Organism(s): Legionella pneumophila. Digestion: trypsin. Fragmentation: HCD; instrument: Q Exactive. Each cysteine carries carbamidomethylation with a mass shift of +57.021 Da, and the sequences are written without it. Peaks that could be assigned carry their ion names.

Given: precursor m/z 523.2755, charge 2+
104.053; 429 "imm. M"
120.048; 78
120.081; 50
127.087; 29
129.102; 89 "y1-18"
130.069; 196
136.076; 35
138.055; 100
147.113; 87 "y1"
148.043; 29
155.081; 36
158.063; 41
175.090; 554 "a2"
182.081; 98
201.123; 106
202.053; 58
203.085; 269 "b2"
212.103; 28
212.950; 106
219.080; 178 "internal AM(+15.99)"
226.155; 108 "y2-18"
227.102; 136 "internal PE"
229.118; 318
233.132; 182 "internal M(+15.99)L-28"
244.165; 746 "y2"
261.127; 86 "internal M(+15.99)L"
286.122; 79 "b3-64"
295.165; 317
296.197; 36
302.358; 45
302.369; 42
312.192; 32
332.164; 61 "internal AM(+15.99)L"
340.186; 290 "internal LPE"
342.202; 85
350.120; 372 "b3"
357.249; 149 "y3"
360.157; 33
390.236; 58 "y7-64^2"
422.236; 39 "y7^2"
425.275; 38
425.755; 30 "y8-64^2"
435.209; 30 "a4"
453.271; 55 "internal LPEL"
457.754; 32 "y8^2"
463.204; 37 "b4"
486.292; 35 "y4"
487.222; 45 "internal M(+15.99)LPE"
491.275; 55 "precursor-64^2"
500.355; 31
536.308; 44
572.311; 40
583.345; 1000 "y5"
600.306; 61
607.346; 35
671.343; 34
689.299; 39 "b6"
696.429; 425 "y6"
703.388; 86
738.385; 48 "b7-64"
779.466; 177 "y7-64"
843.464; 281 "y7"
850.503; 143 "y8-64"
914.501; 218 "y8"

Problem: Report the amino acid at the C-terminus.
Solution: Lysine [K].

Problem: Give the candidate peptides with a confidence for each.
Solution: MAM(+15.99)LPELPK 99%

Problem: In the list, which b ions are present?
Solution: b2, b3, b4 and b6.

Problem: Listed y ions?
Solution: y1, y2, y3, y4, y5, y6, y7 and y8.

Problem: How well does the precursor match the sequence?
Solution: A theoretical m/z of 523.2747 puts the error at +1.6 ppm.

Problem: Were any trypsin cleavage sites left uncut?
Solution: No missed cleavages.